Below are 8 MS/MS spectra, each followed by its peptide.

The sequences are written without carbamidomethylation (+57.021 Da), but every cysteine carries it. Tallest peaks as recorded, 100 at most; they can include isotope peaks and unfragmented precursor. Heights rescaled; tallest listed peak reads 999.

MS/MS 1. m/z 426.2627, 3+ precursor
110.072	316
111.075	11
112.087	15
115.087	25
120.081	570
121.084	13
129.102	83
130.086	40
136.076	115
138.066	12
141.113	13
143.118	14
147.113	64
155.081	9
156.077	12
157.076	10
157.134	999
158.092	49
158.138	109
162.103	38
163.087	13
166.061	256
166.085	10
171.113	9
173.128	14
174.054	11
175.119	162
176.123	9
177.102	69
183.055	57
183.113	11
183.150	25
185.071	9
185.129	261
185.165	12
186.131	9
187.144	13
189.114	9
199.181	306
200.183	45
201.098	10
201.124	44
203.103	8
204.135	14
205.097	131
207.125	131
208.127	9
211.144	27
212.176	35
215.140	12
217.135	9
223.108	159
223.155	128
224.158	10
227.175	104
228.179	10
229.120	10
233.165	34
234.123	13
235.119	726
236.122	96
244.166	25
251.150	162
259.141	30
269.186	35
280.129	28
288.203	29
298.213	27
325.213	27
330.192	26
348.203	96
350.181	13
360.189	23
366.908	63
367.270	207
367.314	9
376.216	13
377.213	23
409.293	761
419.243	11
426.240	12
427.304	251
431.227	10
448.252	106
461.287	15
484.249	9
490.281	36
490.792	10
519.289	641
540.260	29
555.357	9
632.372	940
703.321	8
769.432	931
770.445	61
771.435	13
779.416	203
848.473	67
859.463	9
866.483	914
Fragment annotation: 110.072 is immonium H | 111.075 is immonium H+i | 112.087 is immonium R-NH3 | 157.134 is a2 | 158.092 is y1-NH3 | 158.138 is a2+i | 175.119 is y1 | 176.123 is y1+i | 183.150 is LP-CO internal | 185.129 is b2 | 186.131 is b2+i | 189.114 is y3²⁺ | 199.181 is LL-CO internal | 200.183 is LL-CO internal+i | 203.103 is TT internal | 207.125 is PH-CO internal | 208.127 is PH-CO internal+i | 211.144 is LP internal | 223.155 is HL-CO internal | 224.158 is HL-CO internal+i | 227.175 is LL internal | 228.179 is LL internal+i | 235.119 is PH internal | 236.122 is PH internal+i | 251.150 is HL internal | 259.141 is y2-NH3 | 298.213 is b3 | 348.203 is LPH internal | 360.189 is y3-NH3 | 376.216 is y7-H2O²⁺ | 377.213 is y3 | 419.243 is PHLA internal | 431.227 is y4-NH3 | 448.252 is y4 | 461.287 is LLPH internal | 490.281 is PHLAA internal | 519.289 is y5 | 632.372 is y6 | 769.432 is y7 | 848.473 is y8-H2O | 866.483 is y8
Rank 1: ALLLPHLAATTR 0.99
Monoisotopic mass: 1275.7663 Da
Neutral mass: 1275.766 Da

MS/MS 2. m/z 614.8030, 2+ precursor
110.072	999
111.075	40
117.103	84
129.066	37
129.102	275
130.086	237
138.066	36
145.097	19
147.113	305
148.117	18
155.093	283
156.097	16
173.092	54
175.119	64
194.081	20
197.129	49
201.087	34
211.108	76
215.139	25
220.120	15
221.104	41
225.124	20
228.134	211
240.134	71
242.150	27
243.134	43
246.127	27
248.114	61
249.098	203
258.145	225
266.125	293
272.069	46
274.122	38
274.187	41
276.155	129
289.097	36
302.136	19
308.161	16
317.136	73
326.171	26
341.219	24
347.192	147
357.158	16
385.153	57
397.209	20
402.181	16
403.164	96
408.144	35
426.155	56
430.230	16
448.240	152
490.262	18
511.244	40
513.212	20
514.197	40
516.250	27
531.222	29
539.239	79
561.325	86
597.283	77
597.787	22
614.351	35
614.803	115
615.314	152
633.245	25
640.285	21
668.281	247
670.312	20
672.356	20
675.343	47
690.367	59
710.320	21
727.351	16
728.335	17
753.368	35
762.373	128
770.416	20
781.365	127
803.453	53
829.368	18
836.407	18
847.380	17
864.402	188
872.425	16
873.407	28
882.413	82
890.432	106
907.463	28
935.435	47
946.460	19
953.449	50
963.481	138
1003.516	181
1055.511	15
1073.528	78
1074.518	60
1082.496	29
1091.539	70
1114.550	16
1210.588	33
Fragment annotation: 110.072 is immonium H | 111.075 is immonium H+i | 129.102 is y1-H2O | 130.086 is y1-NH3 | 145.097 is TA-CO internal | 147.113 is y1 | 148.117 is y1+i | 173.092 is TA internal | 197.129 is LT-H2O internal | 201.087 is AE internal | 215.139 is LT internal | 225.124 is LE-H2O internal | 243.134 is LE internal | 246.127 is CL-CO internal | 248.114 is b2-H2O | 249.098 is b2-NH3 | 258.145 is y2-H2O | 266.125 is b2 | 274.122 is CL internal | 276.155 is y2 | 289.097 is QC internal | 302.136 is TAE internal | 347.192 is y3 | 385.153 is CLE-H2O internal | 402.181 is QCL internal | 403.164 is CLE internal | 408.144 is b3-H2O | 426.155 is b3 | 430.230 is y4-H2O | 448.240 is y4 | 511.244 is a4 | 516.250 is CLEL internal | 531.222 is QCLE internal | 539.239 is b4 | 561.325 is y5 | 614.803 is parent²⁺ | 640.285 is a5 | 668.281 is b5 | 672.356 is y6-H2O | 690.367 is y6 | 753.368 is a6 | 781.365 is b6 | 803.453 is y7 | 864.402 is b7-H2O | 882.413 is b7 | 935.435 is b8-H2O | 946.460 is y8-NH3 | 953.449 is b8 | 963.481 is y8 | 1073.528 is y9-H2O | 1074.518 is y9-NH3 | 1082.496 is b9 | 1091.539 is y9
Rank 1: HQCLELTAEK 0.99
Monoisotopic mass: 1227.5918 Da
Neutral mass: 1227.591 Da

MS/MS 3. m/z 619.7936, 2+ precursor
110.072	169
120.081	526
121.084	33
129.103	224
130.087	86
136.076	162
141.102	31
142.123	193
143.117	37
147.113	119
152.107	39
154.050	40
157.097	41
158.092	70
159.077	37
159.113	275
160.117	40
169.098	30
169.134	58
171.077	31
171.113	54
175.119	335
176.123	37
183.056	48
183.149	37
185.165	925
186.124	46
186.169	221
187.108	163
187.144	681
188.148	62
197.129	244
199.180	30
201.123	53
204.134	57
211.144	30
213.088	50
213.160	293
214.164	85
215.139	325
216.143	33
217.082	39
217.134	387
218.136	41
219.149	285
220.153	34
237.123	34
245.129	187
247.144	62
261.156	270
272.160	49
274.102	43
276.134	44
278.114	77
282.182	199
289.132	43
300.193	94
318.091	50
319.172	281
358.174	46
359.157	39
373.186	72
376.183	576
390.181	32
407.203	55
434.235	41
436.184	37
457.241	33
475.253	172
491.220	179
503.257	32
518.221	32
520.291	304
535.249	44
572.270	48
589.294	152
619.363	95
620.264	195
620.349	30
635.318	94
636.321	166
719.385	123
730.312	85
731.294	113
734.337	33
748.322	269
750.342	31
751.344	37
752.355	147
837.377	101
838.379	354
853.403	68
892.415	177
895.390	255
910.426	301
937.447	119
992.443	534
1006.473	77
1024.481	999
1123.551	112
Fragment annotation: 120.081 is immonium F | 121.084 is immonium F+i | 158.092 is y1-NH3 | 175.119 is y1 | 176.123 is y1+i | 219.149 is a2 | 220.153 is a2+i | 247.144 is b2 | 319.172 is y3 | 373.186 is PFQ internal | 491.220 is y5 | 730.312 is y7-H2O | 731.294 is y7-NH3 | 748.322 is y7 | 895.390 is y8 | 992.443 is y9
Rank 1: VFPFQEGDSGR 0.99
Monoisotopic mass: 1237.5728 Da
Neutral mass: 1237.573 Da

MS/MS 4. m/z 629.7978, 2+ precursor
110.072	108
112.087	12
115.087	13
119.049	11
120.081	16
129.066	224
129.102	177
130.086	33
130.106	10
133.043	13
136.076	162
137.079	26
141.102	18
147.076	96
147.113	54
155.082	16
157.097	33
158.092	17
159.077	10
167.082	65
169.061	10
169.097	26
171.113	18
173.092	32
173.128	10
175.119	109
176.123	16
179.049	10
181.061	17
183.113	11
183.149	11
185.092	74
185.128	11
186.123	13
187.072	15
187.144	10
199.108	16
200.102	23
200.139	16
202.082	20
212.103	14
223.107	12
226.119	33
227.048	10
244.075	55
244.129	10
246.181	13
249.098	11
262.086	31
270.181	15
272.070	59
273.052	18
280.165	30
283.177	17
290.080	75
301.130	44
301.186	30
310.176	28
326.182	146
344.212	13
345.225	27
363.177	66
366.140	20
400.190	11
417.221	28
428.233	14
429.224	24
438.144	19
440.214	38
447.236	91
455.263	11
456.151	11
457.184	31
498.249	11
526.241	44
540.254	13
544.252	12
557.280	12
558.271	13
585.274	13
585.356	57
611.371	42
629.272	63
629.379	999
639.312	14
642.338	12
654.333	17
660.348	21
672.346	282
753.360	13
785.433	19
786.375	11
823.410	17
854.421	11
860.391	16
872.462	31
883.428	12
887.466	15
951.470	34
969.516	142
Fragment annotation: 110.072 is immonium H | 129.102 is y1-H2O | 130.086 is y1-NH3 | 130.106 is y1-H2O+i | 133.043 is immonium C(cam) | 136.076 is immonium Y | 137.079 is immonium Y+i | 147.113 is y1 | 262.086 is a2 | 272.070 is b2-H2O | 290.080 is b2 | 310.176 is y2 | 363.177 is PQH internal | 429.224 is y3-H2O | 447.236 is y3 | 456.151 is b4-H2O | 526.241 is PQHY internal | 557.280 is y4-H2O | 558.271 is y4-NH3 | 660.348 is PSIPQH internal | 672.346 is y5 | 785.433 is y6 | 872.462 is y7 | 969.516 is y8
Rank 1: ECPSIPQHYK 0.99
Monoisotopic mass: 1257.5812 Da
Neutral mass: 1257.581 Da

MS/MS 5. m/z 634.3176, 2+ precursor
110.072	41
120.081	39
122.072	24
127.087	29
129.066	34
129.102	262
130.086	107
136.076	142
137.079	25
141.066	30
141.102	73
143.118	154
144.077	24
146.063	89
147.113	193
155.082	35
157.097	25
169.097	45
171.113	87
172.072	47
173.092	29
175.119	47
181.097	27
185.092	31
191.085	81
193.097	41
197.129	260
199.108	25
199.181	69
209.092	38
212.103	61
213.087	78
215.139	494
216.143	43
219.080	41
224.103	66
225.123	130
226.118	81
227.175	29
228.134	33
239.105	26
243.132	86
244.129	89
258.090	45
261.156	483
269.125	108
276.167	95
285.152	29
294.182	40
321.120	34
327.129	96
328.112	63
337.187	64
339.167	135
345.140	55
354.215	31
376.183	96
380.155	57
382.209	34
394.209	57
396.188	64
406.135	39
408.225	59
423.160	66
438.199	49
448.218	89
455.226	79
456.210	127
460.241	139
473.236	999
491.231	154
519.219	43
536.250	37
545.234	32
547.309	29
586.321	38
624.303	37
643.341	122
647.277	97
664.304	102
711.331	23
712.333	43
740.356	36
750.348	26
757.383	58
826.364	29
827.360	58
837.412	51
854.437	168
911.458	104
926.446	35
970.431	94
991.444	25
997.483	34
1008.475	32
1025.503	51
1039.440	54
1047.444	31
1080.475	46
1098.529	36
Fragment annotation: 127.087 is GP-CO internal | 129.102 is y1-H2O | 130.086 is y1-NH3 | 143.118 is GL-CO internal | 144.077 is NG-CO internal | 147.113 is y1 | 155.082 is GP internal | 171.113 is GL internal | 172.072 is NG internal | 185.092 is PD-CO internal | 212.103 is PN internal | 213.087 is PD internal | 215.139 is a2 | 216.143 is a2+i | 225.123 is b2-H2O | 228.134 is LN internal | 243.132 is b2 | 244.129 is y2-NH3 | 261.156 is y2 | 269.125 is NGP internal | 327.129 is PDN internal | 339.167 is b3-H2O | 376.183 is y3 | 382.209 is LNGP internal | 396.188 is b4-H2O | 455.226 is y4-H2O | 456.210 is y4-NH3 | 473.236 is y4 | 586.321 is y5 | 643.341 is y6 | 664.304 is b7-H2O | 740.356 is y7-NH3 | 757.383 is y7 | 837.412 is y8-NH3 | 854.437 is y8 | 911.458 is y9 | 1008.475 is y10-NH3 | 1025.503 is y10
Rank 1: ELNGPNGLPDNK 0.99
Monoisotopic mass: 1266.6204 Da
Neutral mass: 1266.621 Da

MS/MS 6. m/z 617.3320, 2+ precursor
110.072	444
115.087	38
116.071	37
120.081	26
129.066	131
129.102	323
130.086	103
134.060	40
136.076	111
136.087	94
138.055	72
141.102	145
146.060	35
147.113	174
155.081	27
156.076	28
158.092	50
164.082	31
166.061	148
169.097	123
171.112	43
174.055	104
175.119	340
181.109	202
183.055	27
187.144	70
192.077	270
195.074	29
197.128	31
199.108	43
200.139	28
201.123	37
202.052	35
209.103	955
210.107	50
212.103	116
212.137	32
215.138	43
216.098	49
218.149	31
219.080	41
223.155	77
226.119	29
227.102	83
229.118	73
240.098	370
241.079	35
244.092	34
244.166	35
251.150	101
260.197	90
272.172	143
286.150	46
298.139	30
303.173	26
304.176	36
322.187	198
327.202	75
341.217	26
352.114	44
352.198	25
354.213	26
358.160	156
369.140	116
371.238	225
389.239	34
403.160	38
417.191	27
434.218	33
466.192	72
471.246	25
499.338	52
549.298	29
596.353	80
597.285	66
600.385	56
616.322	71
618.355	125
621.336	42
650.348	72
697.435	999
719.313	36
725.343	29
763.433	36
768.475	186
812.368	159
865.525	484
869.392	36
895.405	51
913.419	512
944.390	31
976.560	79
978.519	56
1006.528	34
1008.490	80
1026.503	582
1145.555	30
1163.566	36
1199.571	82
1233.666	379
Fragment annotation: 158.092 is y1-NH3 | 175.119 is y1 | 212.103 is a2 | 240.098 is b2 | 298.139 is EPA internal | 327.202 is PTK internal | 352.114 is b3-NH3 | 354.213 is y3-NH3 | 369.140 is b3 | 371.238 is y3 | 466.192 is b4 | 499.338 is y4 | 600.385 is y5 | 697.435 is y6 | 768.475 is y7 | 865.525 is y8 | 976.560 is y9-H2O
Rank 1: [-17.0265]-QQEPAPTKPVR 0.99
Monoisotopic mass: 1232.6513 Da
Neutral mass: 1232.649 Da

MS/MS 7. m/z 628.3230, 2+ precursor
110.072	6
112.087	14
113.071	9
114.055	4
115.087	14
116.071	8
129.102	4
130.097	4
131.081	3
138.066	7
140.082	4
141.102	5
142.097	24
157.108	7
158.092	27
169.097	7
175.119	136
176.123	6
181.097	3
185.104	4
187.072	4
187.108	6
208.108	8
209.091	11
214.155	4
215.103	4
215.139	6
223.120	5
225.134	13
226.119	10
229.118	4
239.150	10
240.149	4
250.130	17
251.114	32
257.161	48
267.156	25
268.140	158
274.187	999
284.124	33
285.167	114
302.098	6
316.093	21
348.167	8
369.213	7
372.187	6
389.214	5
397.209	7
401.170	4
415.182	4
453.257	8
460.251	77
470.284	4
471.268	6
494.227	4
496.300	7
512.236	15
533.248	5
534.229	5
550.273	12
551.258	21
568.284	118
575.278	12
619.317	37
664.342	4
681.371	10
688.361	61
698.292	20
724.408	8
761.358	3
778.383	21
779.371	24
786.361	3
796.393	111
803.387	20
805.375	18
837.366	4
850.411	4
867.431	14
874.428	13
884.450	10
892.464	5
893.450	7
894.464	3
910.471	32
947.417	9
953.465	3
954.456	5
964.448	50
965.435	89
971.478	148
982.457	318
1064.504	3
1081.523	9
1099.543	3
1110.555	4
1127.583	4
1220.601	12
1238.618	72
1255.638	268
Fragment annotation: 112.087 is immonium R-NH3 | 141.102 is PA-CO internal | 157.108 is y1-H2O | 158.092 is y1-NH3 | 169.097 is PA internal | 175.119 is y1 | 176.123 is y1+i | 187.072 is AD internal | 187.108 is DV-CO internal | 215.103 is DV internal | 229.118 is DI internal | 257.161 is y2-NH3 | 267.156 is b2-H2O | 268.140 is b2-NH3 | 274.187 is y2 | 284.124 is PAD internal | 285.167 is b2 | 302.098 is DAD internal | 372.187 is y3-NH3 | 389.214 is y3 | 397.209 is PADI internal | 415.182 is ADID internal | 453.257 is b4 | 460.251 is y4 | 512.236 is PADID internal | 550.273 is b5-H2O | 551.258 is b5-NH3 | 568.284 is b5 | 575.278 is y5 | 619.317 is parent-H2O²⁺ | 664.342 is b6-NH3 | 681.371 is b6 | 688.361 is y6 | 778.383 is b7-H2O | 779.371 is b7-NH3 | 786.361 is y7-NH3 | 796.393 is b7 | 803.387 is y7 | 850.411 is b8-NH3 | 867.431 is b8 | 874.428 is y8 | 953.465 is y9-H2O | 954.456 is y9-NH3 | 964.448 is b9-H2O | 965.435 is b9-NH3 | 971.478 is y9 | 982.457 is b9 | 1064.504 is b10-NH3 | 1081.523 is b10 | 1110.555 is y10-NH3 | 1127.583 is y10 | 1255.638 is parent
Rank 1: QRPADIDADVR 0.99
Monoisotopic mass: 1254.6317 Da
Neutral mass: 1254.631 Da

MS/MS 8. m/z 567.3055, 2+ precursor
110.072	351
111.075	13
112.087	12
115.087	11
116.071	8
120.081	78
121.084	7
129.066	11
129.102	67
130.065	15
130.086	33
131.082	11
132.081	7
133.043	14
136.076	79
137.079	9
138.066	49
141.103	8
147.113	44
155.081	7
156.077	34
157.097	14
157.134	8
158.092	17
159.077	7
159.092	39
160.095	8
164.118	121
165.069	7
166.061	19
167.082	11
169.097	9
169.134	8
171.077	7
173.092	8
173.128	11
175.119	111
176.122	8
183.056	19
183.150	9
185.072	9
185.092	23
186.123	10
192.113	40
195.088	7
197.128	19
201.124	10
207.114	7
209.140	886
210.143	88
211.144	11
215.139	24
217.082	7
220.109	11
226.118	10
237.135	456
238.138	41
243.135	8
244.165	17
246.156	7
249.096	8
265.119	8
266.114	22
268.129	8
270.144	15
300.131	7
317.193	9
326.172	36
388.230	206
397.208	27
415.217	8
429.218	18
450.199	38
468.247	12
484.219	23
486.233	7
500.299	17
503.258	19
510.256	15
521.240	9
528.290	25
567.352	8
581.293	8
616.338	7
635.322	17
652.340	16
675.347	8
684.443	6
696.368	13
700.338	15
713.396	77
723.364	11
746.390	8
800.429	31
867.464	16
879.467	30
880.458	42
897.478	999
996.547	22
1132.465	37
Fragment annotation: 110.072 is immonium H | 111.075 is immonium H+i | 112.087 is immonium R-NH3 | 157.097 is PS-CO internal | 158.092 is y1-NH3 | 167.082 is PS-H2O internal | 169.134 is VP-CO internal | 175.119 is y1 | 176.122 is y1+i | 183.150 is PL-CO internal | 185.092 is PS internal | 197.128 is VP internal | 209.140 is a2 | 210.143 is a2+i | 211.144 is PL internal | 237.135 is b2 | 238.138 is b2+i | 246.156 is y2 | 317.193 is y3 | 326.172 is PLD internal | 388.230 is y4 | 397.208 is PLDA internal | 468.247 is PLDAA internal | 486.233 is y5-NH3 | 503.258 is y5 | 510.256 is PSPLD internal | 581.293 is PSPLDA internal | 616.338 is y6 | 696.368 is y7-NH3 | 713.396 is y7 | 746.390 is b7 | 800.429 is y8 | 879.467 is y9-H2O | 880.458 is y9-NH3 | 897.478 is y9 | 996.547 is y10
Rank 1: HVPSPLDAAAR 0.99
Monoisotopic mass: 1132.5989 Da
Neutral mass: 1132.596 Da

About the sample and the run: The study's record names Spodoptera frugiperda and Trichoplusia ni. The peptides result from digestion with trypsin. Processing: isotope clusters collapsed and converted to charge 1; other peaks left as measured.